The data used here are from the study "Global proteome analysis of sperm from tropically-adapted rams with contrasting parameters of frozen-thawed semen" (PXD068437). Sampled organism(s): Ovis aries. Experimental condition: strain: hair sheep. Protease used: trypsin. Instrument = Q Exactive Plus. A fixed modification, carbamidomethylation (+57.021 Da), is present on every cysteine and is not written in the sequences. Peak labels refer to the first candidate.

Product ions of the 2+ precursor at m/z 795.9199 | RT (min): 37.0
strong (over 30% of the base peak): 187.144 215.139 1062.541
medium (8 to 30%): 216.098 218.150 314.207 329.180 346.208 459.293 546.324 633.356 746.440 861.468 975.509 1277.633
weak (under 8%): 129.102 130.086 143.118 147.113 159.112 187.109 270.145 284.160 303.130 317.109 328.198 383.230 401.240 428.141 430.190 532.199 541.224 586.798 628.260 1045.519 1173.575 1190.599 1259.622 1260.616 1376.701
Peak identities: 147.113 -> y1 +K; 218.150 -> y2 +A; 346.208 -> y3 +Q; 459.293 -> y4 +L; 546.324 -> y5 +S; 633.356 -> y6 +S; 746.440 -> y7 +L; 861.468 -> y8 +D; 975.509 -> y9 +N; 1062.541 -> y10 +S; 1190.599 -> y11 +Q; 1277.633 -> y12 +S; 1376.701 -> y13 +V; 215.139 -> b2 +TL; 314.207 -> b3 +V; 401.240 -> b4 +S; 1045.519 -> b10; 129.102 -> y1-H2O; 130.086 -> y1-NH3; 328.198 -> y3-H2O; 329.180 -> y3-NH3; 1173.575 -> y11-NH3; 586.798 -> y11-H2O^2; 1259.622 -> y12-H2O; 1260.616 -> y12-NH3; 383.230 -> b4-H2O; 187.144 -> a2; 159.112 -> internal-VS-CO; 187.109 -> internal-VS; 216.098 -> internal-SQ; 303.130 -> internal-SQS; 317.109 -> internal-SND; 430.190 -> internal-SNDL
Possible identities:
1. TLVSQSNDLSSLQAK (99%)
Chemical formula: C66H115N19O26; Calculated mass: 1589.8261 Da; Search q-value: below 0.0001; Stretches of unproven order: T1-L2